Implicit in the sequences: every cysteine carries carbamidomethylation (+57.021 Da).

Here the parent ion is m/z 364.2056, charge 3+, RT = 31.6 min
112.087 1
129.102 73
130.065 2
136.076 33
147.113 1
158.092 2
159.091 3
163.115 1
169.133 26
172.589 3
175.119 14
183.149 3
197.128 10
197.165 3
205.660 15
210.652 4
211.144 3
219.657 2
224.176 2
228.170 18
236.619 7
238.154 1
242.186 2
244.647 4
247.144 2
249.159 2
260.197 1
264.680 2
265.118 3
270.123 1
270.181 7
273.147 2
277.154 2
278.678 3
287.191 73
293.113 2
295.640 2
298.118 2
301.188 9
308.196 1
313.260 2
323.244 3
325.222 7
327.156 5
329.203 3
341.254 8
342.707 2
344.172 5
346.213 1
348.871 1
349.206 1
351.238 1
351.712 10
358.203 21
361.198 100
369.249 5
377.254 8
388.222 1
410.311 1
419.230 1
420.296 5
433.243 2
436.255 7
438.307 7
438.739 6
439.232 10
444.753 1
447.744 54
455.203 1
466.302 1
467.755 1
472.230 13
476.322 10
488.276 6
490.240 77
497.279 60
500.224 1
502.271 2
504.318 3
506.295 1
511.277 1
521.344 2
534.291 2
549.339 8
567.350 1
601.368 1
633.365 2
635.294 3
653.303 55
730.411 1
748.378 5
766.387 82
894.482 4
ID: PVKLYEWR
Probability: 99%
Other possibilities: n/a
Modified residues: none
Monoisotopic mass: 1089.5971 Da
Error: -2.0 ppm
Intensity explained: 71%
Bond coverage: 7 of 7
Order not fixed by the main ion series: none
Annotation: 175.119 is y1, 361.198 is y2, 490.240 is y3, 653.303 is y4, 327.156 is y4²⁺, 766.387 is y5, 894.482 is y6, 447.744 is y6²⁺, 497.279 is y7²⁺, 197.128 is b2, 325.222 is b3, 163.115 is b3²⁺, 438.307 is b4, 219.657 is b4²⁺, 601.368 is b5, 301.188 is b5²⁺, 730.411 is b6, 158.092 is y1-NH3, 344.172 is y2-NH3, 172.589 is y2-NH3²⁺, 472.230 is y3-H2O, 236.619 is y3-H2O²⁺, 635.294 is y4-H2O, 748.378 is y5-H2O, 438.739 is y6-H2O²⁺, 439.232 is y6-NH3²⁺, 488.276 is y7-H2O²⁺, 308.196 is b3-NH3, 420.296 is b4-H2O, 210.652 is b4-H2O²⁺, 211.144 is b4-NH3²⁺, 169.133 is a2, 410.311 is a4, 358.203 is precursor-H2O³⁺, 228.170 is int VK, 242.186 is int KL, 249.159 is int LY-CO, 265.118 is int YE-CO, 277.154 is int LY, 293.113 is int YE, 341.254 is int VKL, 504.318 is int VKLY, 534.291 is int KLYE, 112.087 is imm R-NH3, 136.076 is imm Y, 159.091 is imm W

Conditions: Conditions of this sample: run type: standard. Fragment ions were generated by HCD. No biological sample was used; the peptides were synthesised.